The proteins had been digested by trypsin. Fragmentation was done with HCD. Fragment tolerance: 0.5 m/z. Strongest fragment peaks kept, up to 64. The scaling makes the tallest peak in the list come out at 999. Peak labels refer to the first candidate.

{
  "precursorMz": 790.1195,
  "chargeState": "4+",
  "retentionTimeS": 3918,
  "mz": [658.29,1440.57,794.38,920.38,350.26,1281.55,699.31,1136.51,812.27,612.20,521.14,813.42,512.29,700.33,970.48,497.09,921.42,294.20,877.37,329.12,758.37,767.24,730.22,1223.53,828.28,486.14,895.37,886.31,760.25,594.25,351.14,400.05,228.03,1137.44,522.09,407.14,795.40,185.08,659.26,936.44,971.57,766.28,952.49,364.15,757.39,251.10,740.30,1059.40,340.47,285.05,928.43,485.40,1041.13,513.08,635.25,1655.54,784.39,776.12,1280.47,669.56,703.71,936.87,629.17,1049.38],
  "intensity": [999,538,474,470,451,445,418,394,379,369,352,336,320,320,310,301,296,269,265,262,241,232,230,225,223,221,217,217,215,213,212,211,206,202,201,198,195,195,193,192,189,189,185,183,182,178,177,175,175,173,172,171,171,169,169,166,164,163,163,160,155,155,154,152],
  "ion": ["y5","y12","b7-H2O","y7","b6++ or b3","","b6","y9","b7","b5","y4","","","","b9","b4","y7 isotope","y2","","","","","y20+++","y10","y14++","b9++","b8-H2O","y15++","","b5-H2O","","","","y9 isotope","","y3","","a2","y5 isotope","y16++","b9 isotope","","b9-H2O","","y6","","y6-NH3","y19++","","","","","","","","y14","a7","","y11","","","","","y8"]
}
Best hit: VLHFDSITGAGSTTDSQC[Carbamidomethyl]GSSEYVHNLFK [very high, 99%]
Modified residues: carbamidomethylation on C18 | Error: +1.0 ppm | Matched intensity: 62% | Precursor neutral mass: 3156.449 Da